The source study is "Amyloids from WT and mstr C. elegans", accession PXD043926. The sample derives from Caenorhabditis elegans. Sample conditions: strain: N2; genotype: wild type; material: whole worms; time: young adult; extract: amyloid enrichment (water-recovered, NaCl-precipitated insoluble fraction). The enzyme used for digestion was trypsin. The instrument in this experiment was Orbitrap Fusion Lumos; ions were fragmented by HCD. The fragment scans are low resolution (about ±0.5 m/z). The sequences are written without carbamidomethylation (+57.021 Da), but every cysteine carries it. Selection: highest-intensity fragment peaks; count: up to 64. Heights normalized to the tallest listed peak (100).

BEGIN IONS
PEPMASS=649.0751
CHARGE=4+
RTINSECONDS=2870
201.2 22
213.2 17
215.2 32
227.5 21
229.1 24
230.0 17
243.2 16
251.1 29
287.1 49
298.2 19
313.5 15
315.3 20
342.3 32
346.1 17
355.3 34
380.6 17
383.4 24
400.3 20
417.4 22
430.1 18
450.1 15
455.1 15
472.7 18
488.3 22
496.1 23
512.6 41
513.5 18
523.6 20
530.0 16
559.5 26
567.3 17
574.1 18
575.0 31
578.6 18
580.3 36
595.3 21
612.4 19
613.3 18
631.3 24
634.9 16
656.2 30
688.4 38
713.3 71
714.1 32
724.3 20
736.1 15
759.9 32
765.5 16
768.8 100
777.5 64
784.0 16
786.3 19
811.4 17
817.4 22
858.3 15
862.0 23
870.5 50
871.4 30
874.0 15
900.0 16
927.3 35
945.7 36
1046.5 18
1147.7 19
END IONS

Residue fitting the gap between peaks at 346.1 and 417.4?
Difference 71.3, in line with alanine (A) (residue mass 71.0).

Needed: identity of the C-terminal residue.
K, that is, lysine.

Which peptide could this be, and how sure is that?
GNDLLVEIWQDYTTQEEAAAKAK
Confidence: 99%
Close rivals: n/a

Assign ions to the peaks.
713.3 = y13^2 | 777.5 = y14^2 | 870.5 = y15^2 | 287.1 = b3 | 688.4 = y7 | 945.7 = y9 | 927.3 = y16^2 | 656.2 = y12^2 | 559.5 = y6 | 417.4 = y4 | 817.4 = y8 | 488.3 = y5 | 595.3 = b6-NH3 | 400.3 = b4 | 724.3 = b7-NH3 or b12^2 | 1147.7 = y11 | 612.4 = b6 | 1046.5 = y10 | 346.1 = y3 | 765.5 = b13-H2O^2